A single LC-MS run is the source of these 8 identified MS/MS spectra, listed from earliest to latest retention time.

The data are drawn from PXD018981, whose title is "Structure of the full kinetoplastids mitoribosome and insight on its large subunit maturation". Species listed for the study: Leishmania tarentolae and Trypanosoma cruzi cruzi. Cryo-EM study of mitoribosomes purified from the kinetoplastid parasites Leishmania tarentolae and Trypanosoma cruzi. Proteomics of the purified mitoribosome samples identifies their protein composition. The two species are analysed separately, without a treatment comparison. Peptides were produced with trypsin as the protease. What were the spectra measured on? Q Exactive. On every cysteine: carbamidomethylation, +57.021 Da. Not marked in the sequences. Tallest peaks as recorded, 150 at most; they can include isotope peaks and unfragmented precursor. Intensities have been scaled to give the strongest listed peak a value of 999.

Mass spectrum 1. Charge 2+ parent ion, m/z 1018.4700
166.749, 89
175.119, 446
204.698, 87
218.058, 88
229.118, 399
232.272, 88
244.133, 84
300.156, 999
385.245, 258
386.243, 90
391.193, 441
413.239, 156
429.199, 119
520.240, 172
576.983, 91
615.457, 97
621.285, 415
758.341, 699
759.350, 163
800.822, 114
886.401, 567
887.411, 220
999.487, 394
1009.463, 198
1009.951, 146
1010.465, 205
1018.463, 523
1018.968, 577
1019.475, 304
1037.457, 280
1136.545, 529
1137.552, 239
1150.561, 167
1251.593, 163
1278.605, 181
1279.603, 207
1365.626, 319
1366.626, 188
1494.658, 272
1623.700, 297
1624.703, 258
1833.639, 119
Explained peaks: 300.16 (b3), 758.34 (y6), 886.40 (y7), 1136.55 (y9), 175.12 (y1), 391.19 (y3), 621.29 (y5), 229.12 (b2), 999.49 (y8), 1365.63 (y11), 1623.70 (y13), 1037.46 (b9), 1494.66 (y12), 385.25 (a4), 1624.70 (y13 13C), 1137.55 (y9 13C), 887.41 (y7 13C), 1279.60 (b11 13C), 1009.46 (precursor-H2O++), 1366.63 (y11 13C), 1278.61 (b11), 520.24 (y4), 759.35 (y6 13C), 413.24 (b4), 1009.95 (precursor-NH3++), 429.20 (int(DAIE))
Match: IDAIEENDHLQHTESER
Match probability: 99%

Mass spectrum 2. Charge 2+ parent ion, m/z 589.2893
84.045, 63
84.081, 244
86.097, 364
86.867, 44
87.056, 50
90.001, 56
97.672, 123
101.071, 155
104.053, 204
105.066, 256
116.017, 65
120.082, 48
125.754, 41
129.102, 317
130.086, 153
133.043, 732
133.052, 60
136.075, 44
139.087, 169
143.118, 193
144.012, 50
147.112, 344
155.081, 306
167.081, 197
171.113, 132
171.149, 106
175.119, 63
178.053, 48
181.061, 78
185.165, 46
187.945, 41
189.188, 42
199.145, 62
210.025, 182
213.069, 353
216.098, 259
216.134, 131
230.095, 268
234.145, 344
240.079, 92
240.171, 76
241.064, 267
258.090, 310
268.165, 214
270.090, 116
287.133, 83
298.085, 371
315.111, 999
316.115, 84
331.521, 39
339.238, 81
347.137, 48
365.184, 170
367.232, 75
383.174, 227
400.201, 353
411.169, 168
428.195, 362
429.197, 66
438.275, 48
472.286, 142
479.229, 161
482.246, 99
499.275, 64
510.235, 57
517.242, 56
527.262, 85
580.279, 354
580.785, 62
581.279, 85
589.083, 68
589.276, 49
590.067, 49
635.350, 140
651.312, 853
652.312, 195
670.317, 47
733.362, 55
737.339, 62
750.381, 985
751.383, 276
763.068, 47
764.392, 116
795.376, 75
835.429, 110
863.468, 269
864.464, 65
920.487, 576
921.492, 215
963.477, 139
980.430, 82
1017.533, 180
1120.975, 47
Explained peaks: 315.11 (b3), 750.38 (y7), 651.31 (y6), 133.04 (a1), 920.49 (y9), 86.10 (L/I immonium), 428.20 (b4), 580.28 (y5), 400.20 (a4), 234.15 (y2), 147.11 (y1), 129.10 (y1-H2O), 258.09 (b2), 155.08 (int(PG)), 751.38 (y7 13C), 863.47 (y8), 230.10 (a2), 84.08 (K-NH3 immonium), 921.49 (y9 13C), 268.17 (int(PGL)), 104.05 (M immonium), 652.31 (y6 13C), 143.12 (int(GL-CO)), 1017.53 (y10), 365.18 (y3), 479.23 (y4), 130.09 (y1-NH3), 171.11 (int(GL)), 216.13 (y2-H2O), 240.08 (b2-H2O), 527.26 (b5), 581.28 (y5 13C), 316.12 (b3 13C), 287.13 (int(ATN)), 367.23 (int(PGLV)), 795.38 (b8-H2O), 429.20 (b4 13C), 864.46 (y8 13C), 733.36 (y7-NH3), 87.06 (N immonium), 347.14 (int(TNM))
Match: CPGLVATNMSK
Match probability: 99%
Likely interfering peptide: SQQAEYPSLR, charge 2, m/z 589.79; its peaks: 175.12 (y1), 216.10 (b2), 472.29 (y4), 635.35 (y5), 764.39 (y6), 835.43 (y7)

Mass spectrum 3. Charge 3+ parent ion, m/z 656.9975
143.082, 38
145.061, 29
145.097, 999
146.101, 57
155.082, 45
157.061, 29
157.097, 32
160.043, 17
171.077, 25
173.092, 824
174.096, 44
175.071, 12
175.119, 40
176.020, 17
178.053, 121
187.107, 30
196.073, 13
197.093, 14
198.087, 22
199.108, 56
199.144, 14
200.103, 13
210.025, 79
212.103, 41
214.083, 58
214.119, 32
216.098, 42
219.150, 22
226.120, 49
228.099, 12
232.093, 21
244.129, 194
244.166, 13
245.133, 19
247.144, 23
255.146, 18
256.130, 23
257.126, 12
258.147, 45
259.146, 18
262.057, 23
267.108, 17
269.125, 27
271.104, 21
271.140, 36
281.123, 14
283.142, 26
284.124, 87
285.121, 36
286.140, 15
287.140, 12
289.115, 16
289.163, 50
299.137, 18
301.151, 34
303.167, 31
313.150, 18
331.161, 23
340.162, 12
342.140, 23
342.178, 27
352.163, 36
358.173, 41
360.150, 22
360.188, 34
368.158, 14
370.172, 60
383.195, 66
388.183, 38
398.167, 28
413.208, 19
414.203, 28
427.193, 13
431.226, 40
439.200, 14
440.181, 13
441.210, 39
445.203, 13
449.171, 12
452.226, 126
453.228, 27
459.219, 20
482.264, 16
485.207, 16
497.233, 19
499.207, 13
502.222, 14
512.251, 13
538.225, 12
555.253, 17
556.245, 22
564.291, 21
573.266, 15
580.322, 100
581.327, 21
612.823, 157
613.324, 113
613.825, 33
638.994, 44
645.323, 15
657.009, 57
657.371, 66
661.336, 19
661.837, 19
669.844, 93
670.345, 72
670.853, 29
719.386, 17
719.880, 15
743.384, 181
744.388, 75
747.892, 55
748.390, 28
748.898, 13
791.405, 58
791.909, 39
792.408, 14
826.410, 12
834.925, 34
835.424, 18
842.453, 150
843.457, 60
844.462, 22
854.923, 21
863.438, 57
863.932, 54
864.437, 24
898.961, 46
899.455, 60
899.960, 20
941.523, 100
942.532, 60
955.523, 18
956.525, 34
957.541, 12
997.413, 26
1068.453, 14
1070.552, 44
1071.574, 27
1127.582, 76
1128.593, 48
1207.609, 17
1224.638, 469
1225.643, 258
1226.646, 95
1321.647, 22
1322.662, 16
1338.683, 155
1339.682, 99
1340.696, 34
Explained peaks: 145.10 (a2), 173.09 (b2), 1224.64 (y10), 1225.64 (y10 13C), 244.13 (b3), 743.38 (y5), 612.82 (y10++), 1338.68 (y11), 842.45 (y6), 452.23 (y3), 613.32 (y10++ 13C), 941.52 (y7), 580.32 (y4), 1339.68 (y11 13C), 1226.65 (y10 13C2), 669.84 (y11++), 284.12 (int(PGE)), 1127.58 (y9), 744.39 (y5 13C), 670.35 (y11++ 13C), 383.20 (int(PGEV)), 843.46 (y6 13C), 370.17 (b5-H2O), 942.53 (y7 13C), 214.08 (int(GSS-H2O)), 791.41 (y14++), 863.44 (y16++), 146.10 (a2 13C), 747.89 (y13++), 289.16 (y2), 226.12 (b3-H2O), 1128.59 (y9 13C), 155.08 (b2-H2O), 174.10 (b2 13C), 216.10 (int(AGS)), 358.17 (int(SGVN)), 212.10 (int(NP)), 175.12 (y1), 791.91 (y14++ 13C), 143.08 (int(AA)), 388.18 (b5), 271.14 (int(GVN)), 360.19 (a5), 1340.70 (y11 13C2), 301.15 (b4), 834.93 (y15++), 613.83 (y10++ 13C2), 157.10 (int(GV)), 214.12 (int(VN)), 670.85 (y11++ 13C2), 145.06 (int(GS)), 157.06 (int(SS-H2O)), 398.17 (int(NPGE)), 748.39 (y13++ 13C), 269.13 (int(NPG)), 453.23 (y3 13C), 283.14 (b4-H2O), 331.16 (int(SSGV)), 844.46 (y6 13C2), 1321.65 (y11-NH3), 198.09 (int(AGS-H2O)), 581.33 (y4 13C), 232.09 (int(GSS)), 564.29 (y9++), 854.92 (y16-NH3++), 245.13 (b3 13C), 661.34 (y11-NH3++), 661.84 (y11-NH3++ 13C), 835.42 (y15++ 13C), 1207.61 (y10-NH3), 719.39 (y12++), 482.26 (int(PGEVV)), 289.12 (int(GSSG)), 286.14 (int(GEV)), 645.32 (int(PGEVVY)), 199.14 (int(VV)), 792.41 (y14++ 13C2), 748.90 (y13++ 13C2), 200.10 (int(AAG)), 175.07 (int(SS)), 826.41 (y15-NH3++)
Match: TAAGSSGVNPGEVVYKYNR
Match probability: 99%

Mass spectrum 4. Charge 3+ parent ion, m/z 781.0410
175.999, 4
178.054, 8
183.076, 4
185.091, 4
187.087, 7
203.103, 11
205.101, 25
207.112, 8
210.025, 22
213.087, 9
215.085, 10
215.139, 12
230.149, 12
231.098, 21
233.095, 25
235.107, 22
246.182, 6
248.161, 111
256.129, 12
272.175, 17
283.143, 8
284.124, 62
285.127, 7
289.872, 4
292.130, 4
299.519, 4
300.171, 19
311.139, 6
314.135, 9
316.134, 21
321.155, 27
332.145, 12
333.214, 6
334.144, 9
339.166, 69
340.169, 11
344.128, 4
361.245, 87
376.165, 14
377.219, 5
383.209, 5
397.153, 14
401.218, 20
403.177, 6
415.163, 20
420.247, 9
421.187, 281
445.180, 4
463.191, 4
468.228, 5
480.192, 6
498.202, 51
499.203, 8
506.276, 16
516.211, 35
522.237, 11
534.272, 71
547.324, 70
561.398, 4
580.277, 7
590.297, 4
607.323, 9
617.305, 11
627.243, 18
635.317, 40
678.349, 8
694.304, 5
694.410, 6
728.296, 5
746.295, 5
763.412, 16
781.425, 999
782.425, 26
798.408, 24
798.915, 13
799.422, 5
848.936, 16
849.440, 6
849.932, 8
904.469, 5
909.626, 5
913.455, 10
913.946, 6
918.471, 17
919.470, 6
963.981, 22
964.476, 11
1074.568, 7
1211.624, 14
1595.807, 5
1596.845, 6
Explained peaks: 284.12 (b3), 498.20 (b5-H2O), 516.21 (b5), 798.41 (y13++), 963.98 (y16++), 316.13 (int(TMT-H2O)), 415.16 (b4), 627.24 (b6-H2O), 918.47 (y8), 848.94 (y14++), 1211.62 (y10), 397.15 (b4-H2O), 798.92 (y13++ 13C), 256.13 (a3), 332.15 (int(TET)), 964.48 (y16++ 13C), 913.46 (y15++), 314.14 (int(TET-H2O)), 420.25 (y4), 334.14 (int(TMT)), 678.35 (int(PTWHR)), 499.20 (b5-H2O 13C), 285.13 (b3 13C), 580.28 (y5), 1074.57 (y9), 849.44 (y14++ 13C), 919.47 (y8 13C), 246.18 (y2), 333.21 (y3), 799.42 (y13++ 13C2), 1595.81 (y13), 746.30 (b7), 728.30 (b7-H2O), 183.08 (b2)
Match: (pyro)-QATMTETPTWHRPLQCSSVK
Match probability: 99%

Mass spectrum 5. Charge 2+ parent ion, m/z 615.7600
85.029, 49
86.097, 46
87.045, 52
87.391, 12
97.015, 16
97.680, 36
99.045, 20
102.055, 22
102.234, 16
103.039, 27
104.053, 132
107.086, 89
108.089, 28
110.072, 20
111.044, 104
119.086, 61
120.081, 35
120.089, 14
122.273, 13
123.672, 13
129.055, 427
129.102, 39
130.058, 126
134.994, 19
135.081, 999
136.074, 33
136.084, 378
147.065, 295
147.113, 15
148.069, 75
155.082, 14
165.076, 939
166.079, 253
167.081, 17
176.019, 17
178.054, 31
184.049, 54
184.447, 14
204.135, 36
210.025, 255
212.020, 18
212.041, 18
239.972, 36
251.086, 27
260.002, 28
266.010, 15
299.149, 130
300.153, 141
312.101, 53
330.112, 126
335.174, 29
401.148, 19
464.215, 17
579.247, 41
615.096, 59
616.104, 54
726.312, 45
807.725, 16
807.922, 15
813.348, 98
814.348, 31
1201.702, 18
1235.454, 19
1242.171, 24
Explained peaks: 104.05 (M immonium), 330.11 (b3-NH3), 813.35 (y7), 726.31 (y6), 579.25 (y5), 129.10 (y1-H2O), 204.14 (y2), 120.08 (F immonium), 814.35 (y7 13C), 335.17 (y3), 102.06 (E immonium), 401.15 (b4-NH3), 464.22 (y4), 147.11 (y1)
Match: QSMASFDEMGK
Match probability: 90%

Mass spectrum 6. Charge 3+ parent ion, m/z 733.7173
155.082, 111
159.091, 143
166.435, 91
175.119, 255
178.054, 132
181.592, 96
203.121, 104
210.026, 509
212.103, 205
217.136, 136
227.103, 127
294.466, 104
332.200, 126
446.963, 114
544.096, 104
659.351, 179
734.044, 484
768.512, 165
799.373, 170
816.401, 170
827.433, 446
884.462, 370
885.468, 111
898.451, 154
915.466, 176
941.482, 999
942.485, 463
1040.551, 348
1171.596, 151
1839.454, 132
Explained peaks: 941.48 (y9), 942.49 (y9 13C), 827.43 (y7), 884.46 (y8), 1040.55 (y10), 175.12 (y1), 212.10 (int(GGP)), 659.35 (y5), 915.47 (b8), 816.40 (b7), 799.37 (b7-NH3), 898.45 (b8-NH3), 1171.60 (y11), 885.47 (y8 13C), 155.08 (int(GP))
Match: QAFNNQLVLMVGGPAEQVQR
Match probability: 90%

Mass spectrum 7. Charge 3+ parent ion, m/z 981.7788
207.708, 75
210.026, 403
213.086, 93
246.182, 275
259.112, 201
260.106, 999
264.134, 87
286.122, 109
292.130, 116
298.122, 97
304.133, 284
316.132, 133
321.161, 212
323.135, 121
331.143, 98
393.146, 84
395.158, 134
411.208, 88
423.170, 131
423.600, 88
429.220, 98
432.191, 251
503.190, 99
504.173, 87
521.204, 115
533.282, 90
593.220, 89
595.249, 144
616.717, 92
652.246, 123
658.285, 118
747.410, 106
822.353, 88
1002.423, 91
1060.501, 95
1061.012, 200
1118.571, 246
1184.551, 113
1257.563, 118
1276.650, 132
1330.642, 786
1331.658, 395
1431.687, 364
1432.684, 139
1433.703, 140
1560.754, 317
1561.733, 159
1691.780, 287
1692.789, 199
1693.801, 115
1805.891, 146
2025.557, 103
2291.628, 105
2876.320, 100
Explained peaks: 1330.64 (y11), 1431.69 (y12), 1560.75 (y13), 1691.78 (y14), 304.13 (b3), 246.18 (y2), 432.19 (b4), 1118.57 (y9), 1692.79 (y14 13C), 595.25 (b5), 1432.68 (y12 13C), 316.13 (int(PMS)), 423.17 (int(MQY)), 1693.80 (y14 13C2), 521.20 (int(QYND)), 286.12 (b3-H2O), 747.41 (y6), 429.22 (int(PMSL)), 331.14 (int(AMQ)), 298.12 (int(PMS-H2O)), 1060.50 (y18++)
Match: TAMQYNDPMSLMETPDEELSREEVK
Match probability: 90%

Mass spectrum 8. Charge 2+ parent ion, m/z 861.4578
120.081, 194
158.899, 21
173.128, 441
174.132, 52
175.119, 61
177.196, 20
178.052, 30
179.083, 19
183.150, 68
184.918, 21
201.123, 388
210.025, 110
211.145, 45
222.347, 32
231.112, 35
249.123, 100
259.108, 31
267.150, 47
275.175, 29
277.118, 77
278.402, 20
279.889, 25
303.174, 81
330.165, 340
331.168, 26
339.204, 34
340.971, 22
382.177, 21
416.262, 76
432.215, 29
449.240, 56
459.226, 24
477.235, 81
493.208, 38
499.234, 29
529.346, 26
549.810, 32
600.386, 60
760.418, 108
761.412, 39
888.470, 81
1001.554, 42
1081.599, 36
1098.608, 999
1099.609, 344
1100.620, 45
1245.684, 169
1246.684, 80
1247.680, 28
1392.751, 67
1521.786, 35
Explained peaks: 1098.61 (y9), 173.13 (a2), 201.12 (b2), 1099.61 (y9 13C), 330.17 (b3), 120.08 (F immonium), 1245.68 (y10), 760.42 (y6), 249.12 (int(EF-CO)), 303.17 (y2), 888.47 (y7), 477.24 (b4), 1246.68 (y10 13C), 277.12 (int(EF)), 416.26 (y3), 183.15 (int(PL-CO)), 1392.75 (y11), 175.12 (y1), 600.39 (y5), 449.24 (a4), 174.13 (a2 13C), 1100.62 (y9 13C2), 211.15 (int(PL)), 1001.55 (y8), 761.41 (y12++), 1081.60 (y9-NH3), 1521.79 (y12), 339.20 (int(PLQ)), 549.81 (y9++), 259.11 (int(EF-H2O)), 499.23 (int(PLQC)), 1247.68 (y10 13C2), 331.17 (b3 13C), 529.35 (y4), 459.23 (b4-H2O)
Match: SIEFFPLQCALLQR
Match probability: 99%